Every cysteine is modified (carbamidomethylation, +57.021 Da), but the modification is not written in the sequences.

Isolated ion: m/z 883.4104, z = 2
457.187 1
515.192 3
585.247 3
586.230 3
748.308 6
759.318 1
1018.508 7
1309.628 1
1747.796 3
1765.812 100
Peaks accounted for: 1765.812 precursor; 1018.508 y(8); 748.308 b(7); 585.247 b(6); 457.187 b(4); 1309.628 y(11)
Hits: {"QS[Dehydrated]CVGAYPMECLQIK": 0.35}
Neutral mass: 1764.806 Da

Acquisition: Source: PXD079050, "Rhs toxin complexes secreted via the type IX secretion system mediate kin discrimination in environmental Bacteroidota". Sample organism: Chryseobacterium nematophagum. Conditions of this sample: material: culture supernatant (secreted proteins); genotype: wild type; time: overnight culture; extract: TCA precipitation. The peptides come from proteins digested with trypsin. Spectrometer: timsTOF HT.